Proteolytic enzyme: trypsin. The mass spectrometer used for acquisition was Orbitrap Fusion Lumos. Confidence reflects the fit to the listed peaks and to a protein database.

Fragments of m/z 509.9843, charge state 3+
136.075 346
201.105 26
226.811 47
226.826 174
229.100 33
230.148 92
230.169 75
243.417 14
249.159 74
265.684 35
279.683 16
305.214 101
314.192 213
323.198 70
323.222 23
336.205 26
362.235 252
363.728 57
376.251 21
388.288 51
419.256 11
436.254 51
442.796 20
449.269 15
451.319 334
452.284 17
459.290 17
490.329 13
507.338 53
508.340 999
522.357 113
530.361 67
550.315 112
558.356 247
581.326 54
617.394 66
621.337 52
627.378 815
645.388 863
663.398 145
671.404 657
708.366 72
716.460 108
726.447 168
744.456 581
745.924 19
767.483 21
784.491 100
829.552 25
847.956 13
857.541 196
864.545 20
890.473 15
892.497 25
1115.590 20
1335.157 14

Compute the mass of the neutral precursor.
Evaluating 3 × (m/z − 1.00728) gives 1526.931 Da.

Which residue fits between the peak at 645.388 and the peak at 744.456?
The interval measures 99.068 and matches valine (V), residue mass 99.068.

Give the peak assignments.
451.319 (y1) | 508.340 (y2) | 671.404 (y3) | 336.205 (y3++) | 784.491 (y4) | 362.235 (b1) | 459.290 (b2) | 558.356 (b3) | 645.388 (b4) | 744.456 (b5) | 857.541 (b6) | 490.329 (y2-H2O) | 627.378 (b4-H2O) | 726.447 (b5-H2O) | 530.361 (a3) | 617.394 (a4) | 716.460 (a5) | 136.075 (imm Y) | 305.214 (intact tag)

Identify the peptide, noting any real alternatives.
[+304.2071]-GPVSVLYGK[+304.2071]
Confidence: 99%

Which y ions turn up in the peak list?
y1, y2, y3 and y4.